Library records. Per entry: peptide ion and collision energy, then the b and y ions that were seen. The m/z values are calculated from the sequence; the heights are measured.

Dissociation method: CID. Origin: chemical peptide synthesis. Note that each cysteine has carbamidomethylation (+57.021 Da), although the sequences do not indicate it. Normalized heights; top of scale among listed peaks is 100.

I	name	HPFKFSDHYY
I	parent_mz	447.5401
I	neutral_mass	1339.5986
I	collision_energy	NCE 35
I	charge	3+
m/e  Intensity [%]  Ion
182.081  14  y1
235.119  13  b2
329.179  2  b5 2+
345.145  18  y2
372.695  2  b6 2+
382.187  2  b3
416.169  11  y6 2+
430.208  9  b7 2+
480.217  3  y7 2+
482.203  2  y3
498.738  27  b8 2+
510.282  1  b4
553.751  4  y8 2+
580.270  31  b9 2+
597.230  2  y4
602.277  100  y9 2+
684.262  8  y5
831.331  4  y6
859.410  5  b7
959.426  2  y7
//

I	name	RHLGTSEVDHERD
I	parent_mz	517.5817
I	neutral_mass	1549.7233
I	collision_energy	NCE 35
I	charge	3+
m/e  Intensity [%]  Ion
147.587  1  b2 2+
232.640  6  b4 2+
278.627  64  y4 2+
290.146  10  y2
326.680  4  b6 2+
336.141  26  y5 2+
385.675  54  y6 2+
391.201  90  b7 2+
407.251  17  b3
419.188  40  y3
440.735  37  b8 2+
450.196  26  y7 2+
464.273  23  b4
493.712  24  y8 2+
498.249  50  b9 2+
544.236  7  y9 2+
556.247  76  y4
565.320  16  b5
566.778  20  b10 2+
572.747  13  y10 2+
629.289  6  y11 2+
631.300  9  b11 2+
652.353  17  b6
671.274  100  y5
697.818  37  y12 2+
709.350  3  b12 2+
770.343  46  y6
781.395  77  b7
880.464  9  b8
899.385  7  y7
986.417  1  y8
995.490  27  b9
1144.487  1  y10
//

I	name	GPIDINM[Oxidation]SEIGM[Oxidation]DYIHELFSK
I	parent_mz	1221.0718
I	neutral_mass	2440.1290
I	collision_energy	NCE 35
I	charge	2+
m/e  Intensity [%]  Ion
381.213  14  y3
383.193  7  b4
494.297  21  y4
496.277  9  b5
610.320  7  b6
623.340  23  y5
734.861  2  y12 2+
757.355  7  b7
760.399  70  y6
844.387  5  b8
873.483  19  y7
909.906  9  b16 2+
973.430  33  b9
974.427  21  b17 2+
1029.979  72  y17 2+
1030.969  35  b18 2+
1036.546  47  y8
1086.514  33  b10
1087.493  100  y18 2+
1104.503  16  b19 2+
1143.535  5  b11
1151.573  21  y9
1192.561  9  y20 2+
1290.570  5  b12
1298.609  7  y10
1355.630  72  y11
1405.597  37  b13
1468.714  35  y12
1568.661  5  b14
1597.757  12  y13
1681.745  14  b15
1684.789  16  y14
1818.804  19  b16
1831.824  7  y15
1945.867  9  y16
1947.846  21  b17
//

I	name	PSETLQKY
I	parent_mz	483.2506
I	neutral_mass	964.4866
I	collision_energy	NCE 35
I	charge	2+
m/e  Intensity [%]  Ion
182.081  49  y1
185.092  32  b2
310.176  73  y2
314.135  25  b3
326.687  4  y5 2+
391.208  4  y6 2+
392.714  22  b7 2+
415.182  30  b4
434.724  2  y7 2+
438.235  32  y3
528.266  36  b5
551.319  27  y4
652.366  56  y5
656.325  100  b6
781.409  76  y6
784.420  62  b7
868.441  86  y7
//

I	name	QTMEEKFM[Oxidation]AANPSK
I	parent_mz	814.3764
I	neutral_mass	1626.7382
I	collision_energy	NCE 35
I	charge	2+
m/e  Intensity [%]  Ion
331.198  100  y3
445.241  60  y4
516.278  40  y5
587.315  80  y6
619.239  20  b5
634.303  20  y11 2+
649.281  20  b11 2+
699.823  80  y12 2+
734.350  60  y7
741.324  60  b13 2+
747.334  20  b6
750.347  100  y13 2+
881.419  100  y8
1009.514  80  y9
1138.556  60  y10
1183.512  40  b10
1297.555  80  b11
//

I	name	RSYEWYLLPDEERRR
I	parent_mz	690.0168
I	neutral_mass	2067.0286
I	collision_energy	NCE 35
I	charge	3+
m/e  Intensity [%]  Ion
244.140  10  b2
308.686  6  y4 2+
373.207  27  y5 2+
443.198  2  b6 2+
479.247  6  y7 2+
499.740  4  b7 2+
536.246  18  b4
556.282  2  b8 2+
592.331  4  y9 2+
616.364  2  y4
662.322  6  b10 2+
673.862  4  y10 2+
722.326  4  b5
766.902  16  y11 2+
860.433  4  y6
869.415  18  b13 2+
885.389  10  b6
912.955  4  y13 2+
947.466  100  b14 2+
956.471  31  y14 2+
957.486  10  y7
998.473  14  b7
1111.557  12  b8
1323.637  33  b10
1452.679  6  b11
1581.722  8  b12
//

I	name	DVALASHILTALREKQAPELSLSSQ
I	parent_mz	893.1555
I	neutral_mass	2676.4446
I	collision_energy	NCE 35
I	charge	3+
m/e  Intensity [%]  Ion
286.140  10  b3
321.140  2  y3
399.224  6  b4
434.225  3  y4
470.261  5  b5
521.257  4  y5
557.293  2  b6
634.341  5  y6
681.399  5  b13 2+
694.352  6  b7
736.889  6  y13 2+
745.920  8  b14 2+
763.383  4  y7
793.431  4  y14 2+
807.436  18  b8
809.967  19  b15 2+
828.949  3  y15 2+
860.436  22  y8
873.997  9  b16 2+
879.473  6  y16 2+
909.515  39  b17 2+
920.520  6  b9
931.473  9  y9
936.015  27  y17 2+
958.042  2  b18 2+
992.557  28  y18 2+
1021.568  5  b10
1022.563  22  b19 2+
1059.532  7  y10
1061.087  40  y19 2+
1079.105  34  b20 2+
1092.605  6  b11
1104.603  77  y20 2+
1122.621  9  b21 2+
1140.121  100  y21 2+
1179.163  37  b22 2+
1187.627  5  y11
1196.663  33  y22 2+
1205.689  5  b12
1222.679  28  b23 2+
1232.182  47  y23 2+
1266.195  22  b24 2+
1316.669  1  y12
1361.790  2  b13
1490.833  1  b14
//

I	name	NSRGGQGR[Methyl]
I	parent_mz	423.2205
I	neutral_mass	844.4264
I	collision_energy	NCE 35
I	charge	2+
m/e  Intensity [%]  Ion
189.135  4  y1
202.082  2  b2
246.156  3  y2
300.646  2  b6 2+
322.683  3  y6 2+
358.183  5  b3
366.199  4  y7 2+
374.215  2  y3
415.205  100  b4
431.236  3  y4
472.226  1  b5
488.258  21  y5
600.285  8  b6
657.306  8  b7
//

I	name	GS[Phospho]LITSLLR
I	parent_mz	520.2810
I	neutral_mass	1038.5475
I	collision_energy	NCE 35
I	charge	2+
m/e  Intensity [%]  Ion
175.119  8  y1
225.027  1  b2
288.203  21  y2
338.111  2  b3
401.287  12  y3
408.271  1  y7 2+
451.195  36  b4
488.319  33  y4
491.770  5  y8 2+
552.243  7  b5
589.367  100  y5
639.275  2  b6
702.451  19  y6
752.359  2  b7
815.535  4  y7
865.443  3  b8
//

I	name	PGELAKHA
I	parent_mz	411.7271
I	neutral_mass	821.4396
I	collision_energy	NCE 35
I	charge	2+
m/e  Intensity [%]  Ion
155.081  18  b2
227.114  100  y2
284.124  51  b3
334.690  7  y6 2+
355.209  16  y3
363.201  24  y7 2+
367.203  84  b7 2+
397.208  33  b4
426.246  31  y4
468.245  40  b5
539.330  33  y5
596.340  69  b6
668.373  22  y6
725.394  44  y7
//

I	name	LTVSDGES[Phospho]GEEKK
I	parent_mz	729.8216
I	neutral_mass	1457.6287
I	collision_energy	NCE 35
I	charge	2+
m/e  Intensity [%]  Ion
215.139  5  b2
275.208  22  y2
314.207  1  b3
379.160  2  y6 2+
401.239  16  b4
404.250  21  y3
443.681  5  y7 2+
472.192  16  y8 2+
516.266  42  b5
529.706  20  y9 2+
533.293  4  y4
573.288  100  b6
590.314  49  y5
622.756  53  y11 2+
656.769  13  b12 2+
673.280  35  y12 2+
702.330  46  b7
757.313  29  y6
869.329  4  b8
886.355  3  y7
926.350  3  b9
943.377  73  y8
1055.393  10  b10
1058.404  19  y9
1145.436  31  y10
1184.435  15  b11
1244.504  13  y11
1312.530  10  b12
//